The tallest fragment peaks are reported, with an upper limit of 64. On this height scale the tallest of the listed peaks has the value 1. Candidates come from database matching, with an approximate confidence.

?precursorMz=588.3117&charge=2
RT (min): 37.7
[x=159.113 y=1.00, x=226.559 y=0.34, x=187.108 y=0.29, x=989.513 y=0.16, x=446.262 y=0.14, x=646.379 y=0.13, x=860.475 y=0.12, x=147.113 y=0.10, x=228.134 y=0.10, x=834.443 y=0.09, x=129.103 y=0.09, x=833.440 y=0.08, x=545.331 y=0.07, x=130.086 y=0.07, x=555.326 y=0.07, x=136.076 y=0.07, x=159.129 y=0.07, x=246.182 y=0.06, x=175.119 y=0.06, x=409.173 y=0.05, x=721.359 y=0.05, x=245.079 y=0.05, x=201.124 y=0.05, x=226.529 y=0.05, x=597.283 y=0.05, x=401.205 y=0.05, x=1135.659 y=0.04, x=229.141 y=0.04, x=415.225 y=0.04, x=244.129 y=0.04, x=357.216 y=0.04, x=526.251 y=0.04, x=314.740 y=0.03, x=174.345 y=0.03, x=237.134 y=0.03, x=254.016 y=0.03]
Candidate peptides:
1. SVEDVTVAEVK, confident, 99%
PTMs: none
Molecular formula: C50H86N12O20
Mass error: +0.6 ppm
Intensity explained: 63%
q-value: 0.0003
Peak assignments:
147.113	y(1)
246.182	y(2)
446.262	y(4)
545.331	y(5)
646.379	y(6)
860.475	y(8)
989.513	y(9)
187.108	b(2)
129.103	y(1)-H2O
130.086	y(1)-NH3
357.216	y(3)-H2O
159.113	a(2)
201.124	VT internal
245.079	ED internal
401.205	TVAE internal

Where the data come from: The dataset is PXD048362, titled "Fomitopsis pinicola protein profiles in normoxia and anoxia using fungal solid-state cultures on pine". Sample: Fomitopsis pinicola. Proteolytic enzyme: trypsin. The mass spectrometer used for acquisition was Orbitrap Exploris 480.